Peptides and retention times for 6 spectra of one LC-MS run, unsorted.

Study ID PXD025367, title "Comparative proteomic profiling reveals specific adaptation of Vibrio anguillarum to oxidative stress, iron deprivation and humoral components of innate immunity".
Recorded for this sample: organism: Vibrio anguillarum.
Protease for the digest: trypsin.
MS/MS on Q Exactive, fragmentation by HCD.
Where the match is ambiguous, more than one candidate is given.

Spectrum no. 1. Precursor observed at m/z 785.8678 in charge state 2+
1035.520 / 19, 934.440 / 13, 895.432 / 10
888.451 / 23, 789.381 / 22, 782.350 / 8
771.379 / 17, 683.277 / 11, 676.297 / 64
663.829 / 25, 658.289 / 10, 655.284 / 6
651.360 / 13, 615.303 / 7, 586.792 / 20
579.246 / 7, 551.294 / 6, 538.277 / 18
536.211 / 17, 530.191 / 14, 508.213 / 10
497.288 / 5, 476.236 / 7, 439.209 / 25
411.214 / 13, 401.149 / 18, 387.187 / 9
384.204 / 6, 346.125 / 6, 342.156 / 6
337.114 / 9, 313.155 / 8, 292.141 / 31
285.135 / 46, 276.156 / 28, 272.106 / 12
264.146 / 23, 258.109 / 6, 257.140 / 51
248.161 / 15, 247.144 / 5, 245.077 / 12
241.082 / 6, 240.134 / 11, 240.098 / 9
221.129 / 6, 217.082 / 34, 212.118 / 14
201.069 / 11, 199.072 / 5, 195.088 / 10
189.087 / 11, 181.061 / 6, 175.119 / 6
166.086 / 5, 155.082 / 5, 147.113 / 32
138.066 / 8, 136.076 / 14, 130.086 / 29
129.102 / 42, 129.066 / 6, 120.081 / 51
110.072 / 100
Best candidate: DEPGHFVLPCAEEK (0.99)
Fragment matches: 110.072 imm H, 676.297 y6, 120.081 imm F, 257.140 HF-CO internal, 285.135 HF internal, 129.102 y1-H2O, 217.082 a2, 147.113 y1, 292.141 PGH internal, 130.086 y1-NH3, 276.156 y2, 663.829 y12 2+, 439.209 b8-H2O 2+, 888.451 y8, 789.381 y7, 586.792 y10 2+, 1035.520 y9, 538.277 PGHFV internal, 401.149 PCAE internal, 536.211 b5, 771.379 y7-H2O, 530.191 PCAEE internal, 651.360 PGHFVL internal, 272.106 PCA internal, 245.077 b2, 683.277 b6, 201.069 PC internal, 508.213 a5, 195.088 GH internal, 658.289 y6-H2O, 895.432 b8, 387.187 y3-H2O, 782.350 b7, 476.236 y4, 579.246 y5, 615.303 y11 2+, 384.204 HFV internal, 342.156 GHF internal, 655.284 a6, 155.082 PG internal, 247.144 FV internal, 497.288 HFVL internal
RT: 24.1 min

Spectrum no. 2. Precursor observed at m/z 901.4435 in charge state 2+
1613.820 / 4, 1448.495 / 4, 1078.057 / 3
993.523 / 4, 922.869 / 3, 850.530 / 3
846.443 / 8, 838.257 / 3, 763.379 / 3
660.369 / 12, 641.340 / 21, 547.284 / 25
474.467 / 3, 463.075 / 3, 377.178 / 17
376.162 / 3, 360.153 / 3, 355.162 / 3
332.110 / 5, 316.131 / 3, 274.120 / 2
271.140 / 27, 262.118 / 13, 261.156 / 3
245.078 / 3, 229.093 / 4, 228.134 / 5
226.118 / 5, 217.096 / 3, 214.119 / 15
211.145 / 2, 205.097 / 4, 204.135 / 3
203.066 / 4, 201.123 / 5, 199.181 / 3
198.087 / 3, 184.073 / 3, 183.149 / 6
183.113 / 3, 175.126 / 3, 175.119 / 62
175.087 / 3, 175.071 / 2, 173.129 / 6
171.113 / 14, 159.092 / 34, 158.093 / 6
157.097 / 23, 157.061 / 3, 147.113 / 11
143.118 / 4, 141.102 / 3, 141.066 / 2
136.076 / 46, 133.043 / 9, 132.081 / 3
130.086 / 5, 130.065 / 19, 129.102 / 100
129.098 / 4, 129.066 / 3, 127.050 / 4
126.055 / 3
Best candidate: [Carbamyl]-IGGFNNYFWIGLSDR (0.90)
Fragment matches: 129.102 a1, 175.119 y1, 136.076 imm Y, 159.092 imm W, 271.140 b3, 547.284 y5, 157.097 b1, 377.178 y3, 214.119 b2, 171.113 IG internal, 262.118 FN internal, 660.369 y6, 846.443 y7, 173.129 LS-CO internal, 158.093 y1-NH3, 201.123 LS internal, 203.066 SD internal, 993.523 y8, 229.093 NN internal, 205.097 GF internal, 143.118 IG-CO internal, 183.113 LS-H2O internal, 360.153 y3-NH3, 376.162 FNN internal, 175.071 SD-CO internal
RT: 74.5 min

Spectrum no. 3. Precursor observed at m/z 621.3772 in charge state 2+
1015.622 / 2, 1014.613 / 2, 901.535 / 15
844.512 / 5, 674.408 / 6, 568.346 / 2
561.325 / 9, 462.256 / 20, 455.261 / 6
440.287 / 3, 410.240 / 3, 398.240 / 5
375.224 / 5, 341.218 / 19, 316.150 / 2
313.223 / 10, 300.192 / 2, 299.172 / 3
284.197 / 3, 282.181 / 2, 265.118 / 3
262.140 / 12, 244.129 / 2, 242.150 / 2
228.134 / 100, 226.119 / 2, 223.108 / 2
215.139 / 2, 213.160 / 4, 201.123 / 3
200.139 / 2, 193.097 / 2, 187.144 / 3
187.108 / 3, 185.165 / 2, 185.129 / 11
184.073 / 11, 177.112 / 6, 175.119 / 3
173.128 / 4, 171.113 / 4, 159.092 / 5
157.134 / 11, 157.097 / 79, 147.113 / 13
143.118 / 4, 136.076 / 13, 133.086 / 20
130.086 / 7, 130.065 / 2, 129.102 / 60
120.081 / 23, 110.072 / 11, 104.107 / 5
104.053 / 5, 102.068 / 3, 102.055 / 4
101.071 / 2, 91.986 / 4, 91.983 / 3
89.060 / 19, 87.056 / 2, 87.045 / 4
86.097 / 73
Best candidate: [Carbamyl]-LALGGILVSLDK (0.90)
Fragment matches: 228.134 b2, 157.097 b1, 86.097 imm L/I, 129.102 a1, 462.256 y4, 341.218 b3, 901.535 y9, 147.113 y1, 262.140 y2, 185.129 AL internal, 157.134 AL-CO internal, 313.223 a3, 561.325 y5, 130.086 y1-NH3, 674.408 y6, 455.261 b5, 375.224 y3, 398.240 b4, 844.512 y8, 143.118 LG-CO internal, 171.113 LG internal, 173.128 SL-CO internal, 213.160 LV internal, 299.172 ALGG internal, 201.123 SL internal, 284.197 GIL internal, 187.108 VS internal, 200.139 a2, 1015.622 y10 M+1, 300.192 LVS internal, 185.165 LV-CO internal, 242.150 ALG internal, 282.181 LVS-H2O internal, 316.150 SLD internal, 244.129 y2-H2O, 1014.613 y10, 568.346 b6
RT: 70.4 min

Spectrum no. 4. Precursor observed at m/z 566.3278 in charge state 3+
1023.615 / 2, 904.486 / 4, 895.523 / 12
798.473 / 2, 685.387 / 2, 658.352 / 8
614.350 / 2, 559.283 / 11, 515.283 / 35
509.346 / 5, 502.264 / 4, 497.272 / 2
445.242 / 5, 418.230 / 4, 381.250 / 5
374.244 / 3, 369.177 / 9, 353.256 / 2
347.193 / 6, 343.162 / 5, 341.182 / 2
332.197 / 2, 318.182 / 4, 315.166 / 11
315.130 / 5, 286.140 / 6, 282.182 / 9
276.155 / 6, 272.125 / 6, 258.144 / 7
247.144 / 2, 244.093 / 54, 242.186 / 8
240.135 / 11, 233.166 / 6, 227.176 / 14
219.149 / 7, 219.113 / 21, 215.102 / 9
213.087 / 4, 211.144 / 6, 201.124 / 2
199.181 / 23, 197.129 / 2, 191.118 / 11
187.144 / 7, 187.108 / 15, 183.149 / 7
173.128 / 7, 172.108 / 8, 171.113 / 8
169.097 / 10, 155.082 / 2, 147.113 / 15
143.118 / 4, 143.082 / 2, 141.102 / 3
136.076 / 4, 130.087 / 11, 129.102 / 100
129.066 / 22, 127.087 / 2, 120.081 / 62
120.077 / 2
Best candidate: AGDVAFIKPLAVPAAEK (0.99)
Fragment matches: 129.102 y1-H2O, 120.081 imm F, 244.093 b3, 515.283 y5, 129.066 b2, 147.113 y1, 895.523 y9, 240.135 PAA internal, 315.166 a4, 130.087 y1-NH3, 282.182 PLA internal, 369.177 PAAE internal, 258.144 y5 2+, 276.155 y2, 286.140 DVA internal, 272.125 GDV internal, 347.193 y3, 381.250 PLAV internal, 343.162 b4, 418.230 y4, 318.182 VAF internal, 614.350 y6, 685.387 y7, 497.272 y5-H2O, 332.197 AFI internal, 798.473 y8, 1023.615 y10
RT: 26.5 min

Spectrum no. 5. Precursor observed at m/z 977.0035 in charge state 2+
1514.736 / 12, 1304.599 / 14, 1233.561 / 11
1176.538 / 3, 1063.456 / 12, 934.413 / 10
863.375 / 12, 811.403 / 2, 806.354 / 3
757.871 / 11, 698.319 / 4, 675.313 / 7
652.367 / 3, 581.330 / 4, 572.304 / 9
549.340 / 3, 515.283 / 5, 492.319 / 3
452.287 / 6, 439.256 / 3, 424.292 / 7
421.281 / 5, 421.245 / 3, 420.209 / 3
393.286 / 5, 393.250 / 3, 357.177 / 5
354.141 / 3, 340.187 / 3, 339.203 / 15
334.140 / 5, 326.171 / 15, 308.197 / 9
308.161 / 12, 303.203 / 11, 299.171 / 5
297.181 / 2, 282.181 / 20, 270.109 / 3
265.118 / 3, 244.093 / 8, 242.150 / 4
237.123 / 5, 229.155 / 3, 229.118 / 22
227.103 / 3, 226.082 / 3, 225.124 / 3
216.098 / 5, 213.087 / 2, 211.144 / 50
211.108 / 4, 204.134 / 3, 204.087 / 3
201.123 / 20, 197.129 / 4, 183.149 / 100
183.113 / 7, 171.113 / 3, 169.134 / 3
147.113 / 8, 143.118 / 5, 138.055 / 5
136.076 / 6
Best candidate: EVPLPIAGIEAGMCGPDGVK (0.90)
Fragment matches: 229.118 b2, 201.123 a2, 282.181 PIA internal, 326.171 b3, 339.203 PIAG internal, 1304.599 y14, 308.161 b3-H2O, 1514.736 y16, 1063.456 y11, 863.375 y9, 1233.561 y13, 303.203 y3, 757.871 y16 2+, 934.413 y10, 572.304 y6, 308.197 PLP internal, 147.113 y1, 675.313 y7, 452.287 PIAGI internal, 515.283 y5, 421.281 PLPI internal, 211.108 b2-H2O, 581.330 PIAGIE internal, 242.150 IAG internal, 806.354 y8, 270.109 GPD internal, 492.319 PLPIA internal, 421.245 b4-H2O, 439.256 b4, 1176.538 y12, 549.340 PLPIAG internal, 229.155 y2-NH3
RT: 47.9 min

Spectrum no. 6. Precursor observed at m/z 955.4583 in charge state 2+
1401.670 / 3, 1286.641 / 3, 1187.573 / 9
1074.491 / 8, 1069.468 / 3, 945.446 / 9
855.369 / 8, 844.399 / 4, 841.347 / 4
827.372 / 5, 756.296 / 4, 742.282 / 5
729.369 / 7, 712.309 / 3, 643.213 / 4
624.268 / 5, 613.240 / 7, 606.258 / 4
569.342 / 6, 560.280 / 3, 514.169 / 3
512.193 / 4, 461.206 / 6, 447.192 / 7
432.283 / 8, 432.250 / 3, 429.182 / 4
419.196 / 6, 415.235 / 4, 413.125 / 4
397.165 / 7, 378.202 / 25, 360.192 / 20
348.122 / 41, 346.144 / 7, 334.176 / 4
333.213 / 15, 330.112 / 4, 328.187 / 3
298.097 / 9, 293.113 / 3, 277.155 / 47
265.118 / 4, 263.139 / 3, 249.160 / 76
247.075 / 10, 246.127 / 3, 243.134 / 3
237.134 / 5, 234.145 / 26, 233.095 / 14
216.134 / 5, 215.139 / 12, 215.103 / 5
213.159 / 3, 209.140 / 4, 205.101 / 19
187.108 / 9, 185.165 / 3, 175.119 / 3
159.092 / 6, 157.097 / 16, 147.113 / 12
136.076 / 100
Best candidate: YLTMDVLETDC[Carbamidomethyl]HVVSK (0.99)
Fragment matches: 136.076 imm Y, 249.160 a2, 277.155 b2, 348.122 TMD internal, 234.145 y2, 378.202 b3, 360.192 b3-H2O, 205.101 TM-CO internal, 333.213 y3, 233.095 TM internal, 215.139 LT internal, 147.113 y1, 247.075 MD internal, 945.446 y8, 1187.573 y10, 298.097 C[Carbamidomethyl]H internal, 187.108 VS internal, 432.283 y4, 1074.491 y9, 397.165 C[Carbamidomethyl]HV internal, 729.369 y6, 346.144 MDV internal, 447.192 TMDV internal, 461.206 LTMD internal, 569.342 y5, 215.103 DV internal, 827.372 y7-NH3, 624.268 b5, 216.134 y2-H2O, 237.134 HV internal, 330.112 TMD-H2O internal, 606.258 b5-H2O, 512.193 DC[Carbamidomethyl]HV internal, 844.399 y7, 413.125 DC[Carbamidomethyl]H internal, 209.140 HV-CO internal, 213.159 VL internal, 514.169 TDC[Carbamidomethyl]H internal, 1401.670 y12, 328.187 DVL internal, 185.165 VL-CO internal, 1286.641 y11, 243.134 LE internal
RT: 27.9 min